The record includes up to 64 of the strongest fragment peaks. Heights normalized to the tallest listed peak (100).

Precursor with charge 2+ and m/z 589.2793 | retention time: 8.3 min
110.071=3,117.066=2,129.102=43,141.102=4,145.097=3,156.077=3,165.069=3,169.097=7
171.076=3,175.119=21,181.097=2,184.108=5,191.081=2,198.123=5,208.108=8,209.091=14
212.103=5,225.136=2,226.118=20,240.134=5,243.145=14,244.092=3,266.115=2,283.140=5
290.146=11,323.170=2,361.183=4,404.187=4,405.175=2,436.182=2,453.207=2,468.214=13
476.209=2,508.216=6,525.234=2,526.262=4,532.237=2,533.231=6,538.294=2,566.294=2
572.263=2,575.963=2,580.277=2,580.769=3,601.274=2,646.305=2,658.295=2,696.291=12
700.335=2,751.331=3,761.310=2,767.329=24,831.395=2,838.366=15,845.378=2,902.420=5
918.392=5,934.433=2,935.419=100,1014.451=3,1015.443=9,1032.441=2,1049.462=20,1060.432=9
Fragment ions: 175.119 y1 +R; 290.146 y2 +D; 404.187 y3 +N; 533.231 y4 +E; 696.291 y5 +Y; 767.329 y6 +A; 838.366 y7 +A; 935.419 y8 +P; 468.214 y8++; 1049.462 y9 +N; 525.234 y9++; 243.145 b2 +KN; 323.170 b6++; 918.392 y8-NH3; 1032.441 y9-NH3; 225.136 b2-H2O; 226.118 b2-NH3; 580.277 parent-H2O++; 580.769 parent-NH3++; 141.102 int PA-CO; 169.097 int PA; 184.108 int NP-CO; 212.103 int NP; 240.134 int PAA; 244.092 int EN; 283.140 int NPA; 532.237 int PAAYE
Leading candidate: KNPAAYENDR (prob. 0.99)
Chemical formula: C49H76N16O18
Calculated monoisotopic mass: 1176.5523 Da
Intensity explained: 65%
Backbone bonds with an ion: 9 of 9
Observed mass: 1176.544 Da

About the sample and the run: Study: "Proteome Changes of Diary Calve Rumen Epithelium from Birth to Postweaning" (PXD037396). Organism of origin: Bos taurus. Experimental condition: strain: Holstein; material: rumen epithelium. enzyme=trypsin. Data were collected with HCD fragmentation on Q Exactive HF.